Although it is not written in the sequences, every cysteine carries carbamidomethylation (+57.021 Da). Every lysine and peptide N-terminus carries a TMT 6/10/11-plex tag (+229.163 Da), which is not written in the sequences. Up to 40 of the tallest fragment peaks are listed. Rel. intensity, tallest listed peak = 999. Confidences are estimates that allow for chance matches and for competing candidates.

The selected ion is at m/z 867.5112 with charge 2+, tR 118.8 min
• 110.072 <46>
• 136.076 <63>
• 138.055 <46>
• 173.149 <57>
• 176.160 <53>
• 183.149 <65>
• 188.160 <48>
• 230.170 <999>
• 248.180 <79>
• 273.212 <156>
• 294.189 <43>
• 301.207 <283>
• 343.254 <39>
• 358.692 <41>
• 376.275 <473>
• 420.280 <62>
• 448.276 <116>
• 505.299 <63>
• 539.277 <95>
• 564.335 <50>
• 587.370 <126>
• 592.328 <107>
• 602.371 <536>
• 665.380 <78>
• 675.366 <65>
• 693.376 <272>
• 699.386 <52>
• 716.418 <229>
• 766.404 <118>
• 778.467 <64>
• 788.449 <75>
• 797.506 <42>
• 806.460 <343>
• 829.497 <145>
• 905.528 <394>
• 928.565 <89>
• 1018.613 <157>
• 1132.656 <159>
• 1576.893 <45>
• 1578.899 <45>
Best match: AFGSTIVINPEK (99%)
Modified residues: only the fixed ones
Molecular formula: C74[13C]8H134N16[15N]2O22
Monoisotopic mass: 1733.0129 Da
Precursor error: -2.9 ppm
Intensity explained: 83%
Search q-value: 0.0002
From protein: Cullin-4B (Cul4b, A2A432)
Precursor neutral mass: 1733.008 Da
Stretches of unproven order: P10-E11
Matched peaks: 230.170 intact tag, 602.371 y3+, 376.275 y1+, 905.528 b7+, 806.460 b6+, 301.207 b1+, 693.376 b5+, 716.418 y4+, 1132.656 b9+, 1018.613 b8+, 273.212 a1+, 829.497 y5+, 448.276 b2+, 592.328 b4+, 928.565 y6+, 665.380 a5+, 788.449 b6-H2O+, 675.366 b5-H2O+, 778.467 a6+, 505.299 b3+, 420.280 a2+, 699.386 y4-NH3+, 564.335 a4+

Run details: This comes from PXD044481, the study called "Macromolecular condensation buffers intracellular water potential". organism=Mus musculus. The sample: material: primary lung fibroblasts; tmt channels: control, hypoosmotic, hyperosmotic, low temperature, high temperature (duplicates) mixed in one run. Protein cleavage by trypsin. Instrument: Q Exactive (fragmentation by HCD).